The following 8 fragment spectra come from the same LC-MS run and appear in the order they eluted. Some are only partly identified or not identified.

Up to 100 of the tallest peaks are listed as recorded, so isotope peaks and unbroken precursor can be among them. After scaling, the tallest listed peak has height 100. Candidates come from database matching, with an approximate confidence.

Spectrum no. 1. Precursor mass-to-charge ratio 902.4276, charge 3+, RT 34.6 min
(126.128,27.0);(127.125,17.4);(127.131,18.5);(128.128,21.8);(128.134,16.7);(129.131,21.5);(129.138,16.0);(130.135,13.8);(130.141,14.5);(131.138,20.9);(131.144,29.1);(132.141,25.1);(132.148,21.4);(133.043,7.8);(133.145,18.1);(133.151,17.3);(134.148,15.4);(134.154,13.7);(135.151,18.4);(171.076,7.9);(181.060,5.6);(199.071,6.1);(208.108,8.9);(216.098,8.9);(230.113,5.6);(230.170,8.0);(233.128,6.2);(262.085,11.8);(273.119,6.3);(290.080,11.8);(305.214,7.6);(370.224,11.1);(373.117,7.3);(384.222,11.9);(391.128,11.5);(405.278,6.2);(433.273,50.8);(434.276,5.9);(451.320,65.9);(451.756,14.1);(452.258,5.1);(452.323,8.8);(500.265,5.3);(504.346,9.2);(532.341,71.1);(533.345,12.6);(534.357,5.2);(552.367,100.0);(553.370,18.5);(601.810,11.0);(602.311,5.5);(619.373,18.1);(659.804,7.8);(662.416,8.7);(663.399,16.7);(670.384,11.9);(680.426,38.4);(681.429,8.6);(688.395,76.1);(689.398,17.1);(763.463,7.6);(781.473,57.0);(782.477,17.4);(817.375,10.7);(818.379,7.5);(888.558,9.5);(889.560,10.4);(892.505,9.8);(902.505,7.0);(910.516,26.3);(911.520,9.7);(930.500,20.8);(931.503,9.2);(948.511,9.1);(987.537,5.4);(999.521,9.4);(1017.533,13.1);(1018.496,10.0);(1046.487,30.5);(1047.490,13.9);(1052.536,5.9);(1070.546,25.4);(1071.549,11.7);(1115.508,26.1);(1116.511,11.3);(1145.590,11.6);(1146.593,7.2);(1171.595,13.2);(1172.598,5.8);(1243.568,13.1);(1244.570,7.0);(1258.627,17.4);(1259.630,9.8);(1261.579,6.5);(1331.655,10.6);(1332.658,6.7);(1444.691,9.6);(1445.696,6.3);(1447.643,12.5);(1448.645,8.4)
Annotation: reporter at 126.128, reporter at 127.125, reporter at 127.131, reporter at 128.128, reporter at 128.134, reporter at 129.131, reporter at 129.138, reporter at 130.135, reporter at 130.141, reporter at 131.138, reporter at 131.144, reporter at 132.141, reporter at 132.148, imm C(cam) at 133.043, reporter at 133.145, reporter at 133.151, reporter at 134.148, reporter at 134.154, reporter at 135.151, internal SQ at 216.098, internal TQ at 230.113, internal TC(+57.02) at 262.085, internal SQG at 273.119, internal C(+57.02)E at 290.080, intact tag at 305.214, internal TC(+57.02)E-H2O at 373.117, internal TC(+57.02)E at 391.128, a1 at 405.278, b1 at 433.273, b1 isotope at 434.276, y1 at 451.320, y1 isotope at 452.323, a2 at 504.346, b2 at 532.341, b2 isotope at 533.345, y2-H2O at 534.357, y2 at 552.367, y2 isotope at 553.370, b3 at 619.373, y3-H2O at 662.416, y3-NH3 at 663.399, y3 at 680.426, y3 isotope at 681.429, b4-H3PO4 at 688.395, b4-H3PO4 isotope at 689.398, y4-H2O at 763.463, y4 at 781.473, y4 isotope at 782.477, y5-H2O at 892.505, y5 at 910.516, y5 isotope at 911.520, b6-H3PO4 at 948.511, a6 at 1018.496, b6 at 1046.487, b6 isotope at 1047.490, y6-H2O at 1052.536, y6 at 1070.546, y6 isotope at 1071.549, b7-H2O at 1115.508, b7-H2O isotope at 1116.511, y7 at 1171.595, y7 isotope at 1172.598, b8-H2O at 1243.568, b8-H2O isotope at 1244.570, y8 at 1258.627, y8 isotope at 1259.630, b8 at 1261.579, y10 at 1444.691, y10 isotope at 1445.696, b10 at 1447.643, b10 isotope at 1448.645
Best hit: (+304.21)-QVSS(+79.97)PYSQGESTC(+57.02)ETQTK(+304.21)
How sure: 0.99
Other possibilities: none found

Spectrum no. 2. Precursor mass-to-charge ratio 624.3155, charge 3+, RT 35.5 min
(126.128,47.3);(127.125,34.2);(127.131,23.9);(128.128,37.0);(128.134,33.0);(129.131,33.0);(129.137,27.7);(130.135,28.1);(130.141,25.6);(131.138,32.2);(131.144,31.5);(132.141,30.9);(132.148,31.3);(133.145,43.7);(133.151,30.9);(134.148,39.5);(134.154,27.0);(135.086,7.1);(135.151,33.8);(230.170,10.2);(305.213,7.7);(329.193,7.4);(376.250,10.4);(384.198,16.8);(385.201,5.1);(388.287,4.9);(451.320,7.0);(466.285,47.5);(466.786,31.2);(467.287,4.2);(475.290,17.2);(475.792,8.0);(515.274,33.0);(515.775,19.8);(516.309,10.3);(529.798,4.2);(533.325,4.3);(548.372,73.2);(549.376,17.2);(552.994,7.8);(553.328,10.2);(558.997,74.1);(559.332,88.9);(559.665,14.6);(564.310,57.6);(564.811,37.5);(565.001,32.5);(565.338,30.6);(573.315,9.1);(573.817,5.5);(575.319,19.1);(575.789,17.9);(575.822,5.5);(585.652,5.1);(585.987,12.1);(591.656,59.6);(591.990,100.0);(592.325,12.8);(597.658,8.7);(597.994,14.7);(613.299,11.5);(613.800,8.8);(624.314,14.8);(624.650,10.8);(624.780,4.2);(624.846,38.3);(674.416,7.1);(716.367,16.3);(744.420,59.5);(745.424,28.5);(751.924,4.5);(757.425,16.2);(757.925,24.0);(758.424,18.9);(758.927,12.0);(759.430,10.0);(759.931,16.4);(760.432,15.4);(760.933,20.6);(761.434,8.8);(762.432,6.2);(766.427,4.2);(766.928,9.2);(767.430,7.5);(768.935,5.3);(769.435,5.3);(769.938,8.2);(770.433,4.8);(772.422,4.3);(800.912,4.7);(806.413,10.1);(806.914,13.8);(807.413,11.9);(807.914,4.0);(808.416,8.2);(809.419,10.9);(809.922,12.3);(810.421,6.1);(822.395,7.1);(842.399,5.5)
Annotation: reporter at 126.128, reporter at 127.125, reporter at 127.131, reporter at 128.128, reporter at 128.134, reporter at 129.131, reporter at 129.137, reporter at 130.135, reporter at 130.141, reporter at 131.138, reporter at 131.144, reporter at 132.141, reporter at 132.148, reporter at 133.145, reporter at 133.151, reporter at 134.148, reporter at 134.154, reporter at 135.151, intact tag at 305.213, b1 at 376.250, y1 at 451.320, y6-H3PO4(2+) at 466.285, y6-H3PO4(2+) isotope at 466.786, y6-H3PO4(2+) 2nd isotope at 467.287, y6(2+) at 515.274, y6(2+) isotope at 515.775, b3-H3PO4 at 516.309, b8-H3PO4(2+) at 529.798, y2 at 548.372, y2 isotope at 549.376, precursor-H3PO4(3+) at 591.656, precursor-H3PO4(3+) isotope at 591.990, precursor-H3PO4(3+) 2nd isotope at 592.325, b9-H3PO4(2+) at 613.299, b9-H3PO4(2+) isotope at 613.800, precursor(3+) at 624.314, precursor(3+) isotope at 624.650, y4-H3PO4 at 674.416, b5-H3PO4 at 744.420, b5-H3PO4 isotope at 745.424, b5 at 842.399
Best hit: (+304.21)-AAS(+79.97)LDTRGS(+79.97)PK(+304.21)
How sure: 0.99
Other possibilities: none found

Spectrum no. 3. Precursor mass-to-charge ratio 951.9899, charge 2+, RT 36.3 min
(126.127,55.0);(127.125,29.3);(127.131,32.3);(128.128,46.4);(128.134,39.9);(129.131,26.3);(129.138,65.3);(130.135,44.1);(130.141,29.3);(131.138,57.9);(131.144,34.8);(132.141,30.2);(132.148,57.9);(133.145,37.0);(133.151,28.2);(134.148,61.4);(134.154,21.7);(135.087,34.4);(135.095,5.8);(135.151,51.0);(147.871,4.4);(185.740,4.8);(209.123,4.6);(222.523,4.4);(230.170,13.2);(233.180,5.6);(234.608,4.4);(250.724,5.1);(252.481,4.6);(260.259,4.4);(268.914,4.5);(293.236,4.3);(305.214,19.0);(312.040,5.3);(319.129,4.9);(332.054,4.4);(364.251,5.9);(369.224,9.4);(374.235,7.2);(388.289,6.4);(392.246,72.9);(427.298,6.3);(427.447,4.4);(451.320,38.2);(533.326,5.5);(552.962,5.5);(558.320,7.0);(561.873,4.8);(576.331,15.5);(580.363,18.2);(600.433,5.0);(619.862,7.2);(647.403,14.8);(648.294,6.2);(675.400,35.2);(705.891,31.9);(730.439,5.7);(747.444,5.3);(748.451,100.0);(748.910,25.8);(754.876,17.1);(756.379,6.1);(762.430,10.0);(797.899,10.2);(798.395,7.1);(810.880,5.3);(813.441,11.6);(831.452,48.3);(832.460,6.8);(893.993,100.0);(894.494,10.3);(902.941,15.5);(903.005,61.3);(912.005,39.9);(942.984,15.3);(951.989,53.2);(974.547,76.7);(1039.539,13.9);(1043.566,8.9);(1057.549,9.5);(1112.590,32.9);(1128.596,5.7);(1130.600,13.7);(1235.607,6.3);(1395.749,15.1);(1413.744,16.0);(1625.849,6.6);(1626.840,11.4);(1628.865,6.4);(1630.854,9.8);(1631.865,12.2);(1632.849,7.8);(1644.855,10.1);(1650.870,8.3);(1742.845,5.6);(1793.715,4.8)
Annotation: reporter at 126.127, reporter at 127.125, reporter at 127.131, reporter at 128.128, reporter at 128.134, reporter at 129.131, reporter at 129.138, reporter at 130.135, reporter at 130.141, reporter at 131.138, reporter at 131.144, reporter at 132.141, reporter at 132.148, reporter at 133.145, reporter at 133.151, reporter at 134.148, reporter at 134.154, reporter at 135.151, intact tag at 305.214, a1 at 364.251, b1 at 392.246, y1 at 451.320, b3-H2O at 558.320, b3 at 576.331, y2 at 580.363, a4 at 647.403, b4 at 675.400, y4-H2O at 730.439, y4 at 748.451, b5 at 762.430, b6-H3PO4 at 831.452, b6-H3PO4 isotope at 832.460, precursor-H3PO4(2+) at 903.005, precursor-H2O(2+) at 942.984, precursor(2+) at 951.989, y6 at 974.547, y7-H3PO4 at 1043.566, b8-H3PO4 at 1057.549, y8-H3PO4 at 1130.600, y11-H3PO4 at 1413.744
Best hit: (+304.21)-SPSVSS(+79.97)PEPAEK(+304.21)
How sure: 0.99
Other possibilities: none found

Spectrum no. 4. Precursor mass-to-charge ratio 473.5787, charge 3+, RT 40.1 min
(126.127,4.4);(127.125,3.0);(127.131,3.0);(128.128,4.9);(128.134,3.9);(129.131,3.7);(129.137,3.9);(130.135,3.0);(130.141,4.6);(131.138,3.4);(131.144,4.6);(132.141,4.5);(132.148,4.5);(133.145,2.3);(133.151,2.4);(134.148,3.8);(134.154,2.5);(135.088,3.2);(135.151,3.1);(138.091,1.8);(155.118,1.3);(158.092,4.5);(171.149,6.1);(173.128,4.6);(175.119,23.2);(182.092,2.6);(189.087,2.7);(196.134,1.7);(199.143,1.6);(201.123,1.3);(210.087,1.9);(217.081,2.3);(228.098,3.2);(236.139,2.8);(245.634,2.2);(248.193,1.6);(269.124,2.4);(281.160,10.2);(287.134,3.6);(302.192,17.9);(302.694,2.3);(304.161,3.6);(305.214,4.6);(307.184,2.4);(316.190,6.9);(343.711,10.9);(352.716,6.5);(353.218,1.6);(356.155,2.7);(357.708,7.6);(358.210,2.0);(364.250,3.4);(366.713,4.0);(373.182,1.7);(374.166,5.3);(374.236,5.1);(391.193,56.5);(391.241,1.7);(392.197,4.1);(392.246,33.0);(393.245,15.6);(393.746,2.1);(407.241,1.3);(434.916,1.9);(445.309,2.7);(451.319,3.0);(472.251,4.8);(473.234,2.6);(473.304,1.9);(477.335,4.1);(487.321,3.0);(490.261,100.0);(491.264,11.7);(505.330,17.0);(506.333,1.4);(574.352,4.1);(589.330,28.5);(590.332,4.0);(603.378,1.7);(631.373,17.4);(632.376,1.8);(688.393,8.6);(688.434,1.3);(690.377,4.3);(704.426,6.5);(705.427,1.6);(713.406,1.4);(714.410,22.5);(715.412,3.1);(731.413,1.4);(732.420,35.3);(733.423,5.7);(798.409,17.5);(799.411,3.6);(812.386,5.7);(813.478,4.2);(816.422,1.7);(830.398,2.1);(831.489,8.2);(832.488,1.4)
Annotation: reporter at 126.127, reporter at 127.125, reporter at 127.131, reporter at 128.128, reporter at 128.134, reporter at 129.131, reporter at 129.137, reporter at 130.135, reporter at 130.141, reporter at 131.138, reporter at 131.144, reporter at 132.141, reporter at 132.148, reporter at 133.145, reporter at 133.151, reporter at 134.148, reporter at 134.154, reporter at 135.151, y1-NH3 at 158.092, internal VV-CO at 171.149, internal TV-CO at 173.128, y1 at 175.119, internal SE-CO at 189.087, internal VV at 199.143, internal TV at 201.123, internal SE at 217.081, y4(2+) at 245.634, y2-NH3 at 287.134, y2 at 304.161, intact tag at 305.214, a1 at 364.250, y3-H2O at 373.182, y3-NH3 at 374.166, y3 at 391.193, y3 isotope at 392.197, b1 at 392.246, b1 isotope at 393.245, y4-H2O at 472.251, a2 at 477.335, b2-H2O at 487.321, y4 at 490.261, y4 isotope at 491.264, b2 at 505.330, b2 isotope at 506.333, b3-H3PO4 at 574.352, y5 at 589.330, y5 isotope at 590.332, b4-H3PO4 at 631.373, b4-H3PO4 isotope at 632.376, y6 at 690.377, b5-H3PO4 at 732.420, b5-H3PO4 isotope at 733.423, b5-H2O at 812.386, y8-H3PO4 at 816.422, b5 at 830.398, b6-H3PO4 at 831.489, b6-H3PO4 isotope at 832.488
Best hit: (+304.21)-SLS(+79.97)GTVVSER
How sure: 0.99
Other possibilities: none found

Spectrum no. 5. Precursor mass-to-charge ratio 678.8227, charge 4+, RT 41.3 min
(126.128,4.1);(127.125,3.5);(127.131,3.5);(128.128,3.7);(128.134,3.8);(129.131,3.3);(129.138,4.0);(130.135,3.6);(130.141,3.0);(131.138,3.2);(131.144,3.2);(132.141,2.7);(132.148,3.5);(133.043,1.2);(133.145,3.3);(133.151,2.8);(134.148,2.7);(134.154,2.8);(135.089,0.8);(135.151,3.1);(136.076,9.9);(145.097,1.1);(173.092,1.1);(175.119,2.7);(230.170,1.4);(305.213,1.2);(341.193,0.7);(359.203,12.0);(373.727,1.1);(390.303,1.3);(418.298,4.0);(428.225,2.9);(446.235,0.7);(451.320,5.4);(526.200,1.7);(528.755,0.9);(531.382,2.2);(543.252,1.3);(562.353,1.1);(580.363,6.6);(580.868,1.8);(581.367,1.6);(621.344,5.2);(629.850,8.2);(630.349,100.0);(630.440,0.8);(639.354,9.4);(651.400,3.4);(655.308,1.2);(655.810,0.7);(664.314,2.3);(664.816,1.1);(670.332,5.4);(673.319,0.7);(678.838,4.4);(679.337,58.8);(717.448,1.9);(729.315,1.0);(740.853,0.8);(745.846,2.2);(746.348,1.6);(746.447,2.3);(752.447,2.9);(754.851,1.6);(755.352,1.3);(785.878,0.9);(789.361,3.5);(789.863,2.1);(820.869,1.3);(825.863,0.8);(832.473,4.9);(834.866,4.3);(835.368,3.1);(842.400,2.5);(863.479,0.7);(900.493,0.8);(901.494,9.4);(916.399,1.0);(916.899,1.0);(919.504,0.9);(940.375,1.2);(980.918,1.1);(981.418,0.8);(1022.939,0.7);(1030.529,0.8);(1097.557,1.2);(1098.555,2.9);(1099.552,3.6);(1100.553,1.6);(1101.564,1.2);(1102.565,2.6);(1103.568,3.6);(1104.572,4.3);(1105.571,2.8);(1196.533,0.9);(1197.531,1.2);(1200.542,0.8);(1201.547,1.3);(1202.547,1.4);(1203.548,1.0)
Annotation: reporter at 126.128, reporter at 127.125, reporter at 127.131, reporter at 128.128, reporter at 128.134, reporter at 129.131, reporter at 129.138, reporter at 130.135, reporter at 130.141, reporter at 131.138, reporter at 131.144, reporter at 132.141, reporter at 132.148, imm C(cam) at 133.043, reporter at 133.145, reporter at 133.151, reporter at 134.148, reporter at 134.154, reporter at 135.151, imm Y at 136.076, intact tag at 305.213, b4-H3PO4(2+) at 373.727, y1 at 451.320, b6(2+) at 528.755, y2-H2O at 562.353, y2 at 580.363, y2 isotope at 581.367, y3 at 651.400, b9-H2O(2+) at 664.314, b9-H2O(2+) isotope at 664.816, b9(2+) at 673.319, b10-H2O(2+) at 745.846, b10-H2O(2+) isotope at 746.348, b4-H3PO4 at 746.447, y4 at 752.447, b10(2+) at 754.851, b10(2+) isotope at 755.352, b11-H3PO4(2+) at 785.878, b11-H2O(2+) at 825.863, b11(2+) at 834.866, b11(2+) isotope at 835.368, y5-H2O at 863.479, b12(2+) at 916.399, b12(2+) isotope at 916.899, b13(2+) at 980.918, b13(2+) isotope at 981.418, b14-NH3(2+) at 1022.939
Best hit: (+304.21)-TTRT(+79.97)PDTSTYC(+57.02)YETAEK(+304.21)
How sure: 0.55
Other possibilities: (+304.21)-T(+79.97)TRTPDTSTYC(+57.02)YETAEK(+304.21) (prob. 0.15); (+304.21)-TT(+79.97)RTPDTSTYC(+57.02)YETAEK(+304.21) (prob. 0.15); (+304.21)-TTRTPDTSTY(+79.97)C(+57.02)YETAEK(+304.21) (prob. 0.10)
These differ only in where the modification sits.

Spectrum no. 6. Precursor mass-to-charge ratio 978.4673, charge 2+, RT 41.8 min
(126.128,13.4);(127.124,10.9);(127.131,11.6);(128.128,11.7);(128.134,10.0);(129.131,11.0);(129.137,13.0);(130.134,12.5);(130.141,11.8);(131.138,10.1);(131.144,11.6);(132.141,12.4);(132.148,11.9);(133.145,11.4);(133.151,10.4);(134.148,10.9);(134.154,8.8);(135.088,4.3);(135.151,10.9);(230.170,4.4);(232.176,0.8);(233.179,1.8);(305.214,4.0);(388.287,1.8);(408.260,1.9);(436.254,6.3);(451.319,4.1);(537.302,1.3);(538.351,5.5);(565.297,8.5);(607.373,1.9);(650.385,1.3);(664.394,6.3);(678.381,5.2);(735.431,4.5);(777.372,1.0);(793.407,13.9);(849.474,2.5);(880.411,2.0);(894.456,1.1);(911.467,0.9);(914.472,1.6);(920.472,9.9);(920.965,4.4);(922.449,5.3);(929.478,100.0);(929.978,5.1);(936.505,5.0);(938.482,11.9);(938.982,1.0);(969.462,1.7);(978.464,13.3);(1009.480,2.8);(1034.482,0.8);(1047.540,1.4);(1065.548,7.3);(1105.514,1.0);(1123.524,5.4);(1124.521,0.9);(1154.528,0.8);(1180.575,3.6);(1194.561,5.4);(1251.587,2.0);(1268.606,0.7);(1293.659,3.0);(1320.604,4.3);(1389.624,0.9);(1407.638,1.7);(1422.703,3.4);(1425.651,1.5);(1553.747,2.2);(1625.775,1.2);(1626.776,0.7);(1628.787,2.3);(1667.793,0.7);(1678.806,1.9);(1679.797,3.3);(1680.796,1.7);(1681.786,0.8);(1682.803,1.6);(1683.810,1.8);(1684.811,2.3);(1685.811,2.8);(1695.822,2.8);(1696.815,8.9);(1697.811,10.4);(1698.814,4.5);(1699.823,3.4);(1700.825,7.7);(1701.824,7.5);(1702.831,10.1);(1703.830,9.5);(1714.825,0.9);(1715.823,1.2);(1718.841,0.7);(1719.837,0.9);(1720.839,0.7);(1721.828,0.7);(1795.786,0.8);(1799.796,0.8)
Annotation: reporter at 126.128, reporter at 127.124, reporter at 127.131, reporter at 128.128, reporter at 128.134, reporter at 129.131, reporter at 129.137, reporter at 130.134, reporter at 130.141, reporter at 131.138, reporter at 131.144, reporter at 132.141, reporter at 132.148, reporter at 133.145, reporter at 133.151, reporter at 134.148, reporter at 134.154, reporter at 135.151, intact tag at 305.214, a1 at 408.260, b1 at 436.254, y1 at 451.319, a2 at 537.302, y2 at 538.351, b2 at 565.297, y3-H3PO4 at 607.373, a3 at 650.385, y4-H3PO4 at 664.394, b3 at 678.381, y5-H3PO4 at 735.431, b4 at 793.407, y6-H3PO4 at 849.474, a5 at 894.456, b5 at 922.449, precursor-H3PO4(2+) at 929.478, precursor-H3PO4(2+) isotope at 929.978, y7-H3PO4 at 936.505, precursor-H2O(2+) at 969.462, precursor(2+) at 978.464, b6 at 1009.480, y7 at 1034.482, y8-H3PO4 at 1065.548, b7-H2O at 1105.514, b7 at 1123.524, b7 isotope at 1124.521, y9-H3PO4 at 1180.575, b8 at 1194.561, b9 at 1251.587, y10-H3PO4 at 1293.659, b10-H3PO4 at 1320.604, b11-H3PO4 at 1407.638, y11-H3PO4 at 1422.703
Best hit: (+304.21)-MEIDESNAGS(+79.97)SK(+304.21)
How sure: 0.99
Other possibilities: none found

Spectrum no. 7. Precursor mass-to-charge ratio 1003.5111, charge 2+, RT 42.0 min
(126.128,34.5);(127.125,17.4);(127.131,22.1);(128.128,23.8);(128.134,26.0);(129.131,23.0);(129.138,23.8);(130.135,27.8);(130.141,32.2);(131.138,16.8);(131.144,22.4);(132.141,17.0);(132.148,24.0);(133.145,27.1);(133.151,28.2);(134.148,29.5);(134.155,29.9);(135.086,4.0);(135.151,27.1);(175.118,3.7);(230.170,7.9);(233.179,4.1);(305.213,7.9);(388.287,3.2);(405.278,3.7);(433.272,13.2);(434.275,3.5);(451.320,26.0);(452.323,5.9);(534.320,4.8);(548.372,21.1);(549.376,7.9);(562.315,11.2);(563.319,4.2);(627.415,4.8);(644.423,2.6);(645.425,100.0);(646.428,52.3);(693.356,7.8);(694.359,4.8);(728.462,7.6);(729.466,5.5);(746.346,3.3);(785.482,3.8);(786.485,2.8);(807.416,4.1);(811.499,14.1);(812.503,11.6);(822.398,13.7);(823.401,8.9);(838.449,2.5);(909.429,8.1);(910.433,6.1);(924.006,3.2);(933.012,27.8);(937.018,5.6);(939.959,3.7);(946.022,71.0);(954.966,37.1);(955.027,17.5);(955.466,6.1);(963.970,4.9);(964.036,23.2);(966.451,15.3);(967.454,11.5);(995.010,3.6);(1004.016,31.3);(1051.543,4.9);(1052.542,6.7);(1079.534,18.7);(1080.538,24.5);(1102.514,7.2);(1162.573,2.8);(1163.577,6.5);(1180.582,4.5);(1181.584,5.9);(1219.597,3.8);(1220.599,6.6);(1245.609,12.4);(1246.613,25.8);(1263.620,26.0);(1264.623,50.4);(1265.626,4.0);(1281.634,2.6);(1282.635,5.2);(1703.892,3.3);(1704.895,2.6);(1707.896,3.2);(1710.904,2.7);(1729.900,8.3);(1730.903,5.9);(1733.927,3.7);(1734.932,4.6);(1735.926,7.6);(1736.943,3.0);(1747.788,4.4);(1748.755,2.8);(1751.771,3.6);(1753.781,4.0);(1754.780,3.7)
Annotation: reporter at 126.128, reporter at 127.125, reporter at 127.131, reporter at 128.128, reporter at 128.134, reporter at 129.131, reporter at 129.138, reporter at 130.135, reporter at 130.141, reporter at 131.138, reporter at 131.144, reporter at 132.141, reporter at 132.148, reporter at 133.145, reporter at 133.151, reporter at 134.148, reporter at 134.155, reporter at 135.151, intact tag at 305.213, a1 at 405.278, b1 at 433.272, b1 isotope at 434.275, y1 at 451.320, y1 isotope at 452.323, a2 at 534.320, y2 at 548.372, y2 isotope at 549.376, b2 at 562.315, b2 isotope at 563.319, y3-H2O at 627.415, y3 at 645.425, y3 isotope at 646.428, b3 at 693.356, b3 isotope at 694.359, y4-H3PO4 at 728.462, y4-H3PO4 isotope at 729.466, b4 at 822.398, b4 isotope at 823.401, b5 at 909.429, b5 isotope at 910.433, b6 at 966.451, b6 isotope at 967.454, a7 at 1051.543, b7 at 1079.534, b7 isotope at 1080.538, b8-H2O at 1162.573, b8 at 1180.582, b8 isotope at 1181.584, b9-H3PO4 at 1263.620
Best hit: (+304.21)-QEMESGITT(+79.97)PPK(+304.21)
How sure: 0.98
Other possibilities: none found

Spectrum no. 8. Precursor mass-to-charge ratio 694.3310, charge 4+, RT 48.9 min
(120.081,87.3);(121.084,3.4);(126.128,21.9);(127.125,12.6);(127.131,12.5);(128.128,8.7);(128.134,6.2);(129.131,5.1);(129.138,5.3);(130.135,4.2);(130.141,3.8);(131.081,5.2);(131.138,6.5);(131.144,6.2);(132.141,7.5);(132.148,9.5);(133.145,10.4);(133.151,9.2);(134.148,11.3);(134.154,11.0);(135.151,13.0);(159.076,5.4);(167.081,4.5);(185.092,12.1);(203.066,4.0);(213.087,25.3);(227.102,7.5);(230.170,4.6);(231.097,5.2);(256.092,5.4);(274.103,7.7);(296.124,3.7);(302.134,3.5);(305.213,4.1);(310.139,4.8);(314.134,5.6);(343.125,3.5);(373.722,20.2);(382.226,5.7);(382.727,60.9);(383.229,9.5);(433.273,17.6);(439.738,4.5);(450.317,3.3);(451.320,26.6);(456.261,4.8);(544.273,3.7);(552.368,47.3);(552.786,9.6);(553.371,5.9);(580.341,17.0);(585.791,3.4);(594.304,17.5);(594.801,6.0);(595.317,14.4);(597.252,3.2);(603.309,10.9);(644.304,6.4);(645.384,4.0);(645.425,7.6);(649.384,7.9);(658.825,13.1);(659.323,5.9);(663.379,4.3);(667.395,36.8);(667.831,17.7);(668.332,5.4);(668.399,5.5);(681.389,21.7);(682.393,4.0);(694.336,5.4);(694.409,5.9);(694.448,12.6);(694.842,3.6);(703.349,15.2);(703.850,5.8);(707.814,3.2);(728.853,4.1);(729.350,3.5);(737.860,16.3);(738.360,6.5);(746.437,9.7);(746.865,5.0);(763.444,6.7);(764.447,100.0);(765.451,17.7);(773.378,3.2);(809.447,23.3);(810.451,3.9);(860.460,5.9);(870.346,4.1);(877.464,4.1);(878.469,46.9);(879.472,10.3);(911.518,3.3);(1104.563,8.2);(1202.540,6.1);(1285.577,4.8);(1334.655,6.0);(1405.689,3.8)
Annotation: imm F at 120.081, imm F isotope at 121.084, reporter at 126.128, reporter at 127.125, reporter at 127.131, reporter at 128.128, reporter at 128.134, reporter at 129.131, reporter at 129.138, reporter at 130.135, reporter at 130.141, internal AS-CO at 131.081, reporter at 131.138, reporter at 131.144, reporter at 132.141, reporter at 132.148, reporter at 133.145, reporter at 133.151, reporter at 134.148, reporter at 134.154, reporter at 135.151, internal AS at 159.076, internal PD-CO at 185.092, internal DS at 203.066, internal PD at 213.087, internal PE at 227.102, internal ET at 231.097, internal SAD-H2O at 256.092, internal SAD at 274.103, internal PDT-H2O at 296.124, internal TEA at 302.134, intact tag at 305.213, internal PDT at 314.134, y4-H2O(2+) at 373.722, y4(2+) at 382.727, y4(2+) isotope at 383.229, b1 at 433.273, y1 at 451.320, y5(2+) at 456.261, y2 at 552.368, y2 isotope at 553.371, b2 at 580.341, y3-H2O at 649.384, b3-H2O at 663.379, y3 at 667.395, y3 isotope at 668.399, b3 at 681.389, b3 isotope at 682.393, precursor(4+) at 694.336, y4-H2O at 746.437, y4 at 764.447, y4 isotope at 765.451, b4 at 809.447, b4 isotope at 810.451, b5-H3PO4 at 878.469, b5-H3PO4 isotope at 879.472, y5 at 911.518, b7-H3PO4 at 1104.563, b7 at 1202.540, b8-H2O at 1285.577, b9-H3PO4 at 1334.655, b10-H3PO4 at 1405.689
Best hit: (+304.21)-QFTQS(+79.97)PETEASADSFPDTK(+304.21)
How sure: 0.99
Other possibilities: none found

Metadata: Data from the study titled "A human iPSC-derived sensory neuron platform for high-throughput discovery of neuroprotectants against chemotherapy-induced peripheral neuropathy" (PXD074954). The sample material stems from Homo sapiens. Conditions of this sample: run type: fraction series; extract: Fe-NTA phosphopeptide enrichment; fraction: 23. The protease here was trypsin. Fragment spectra were generated by HCD and measured on Orbitrap Ascend.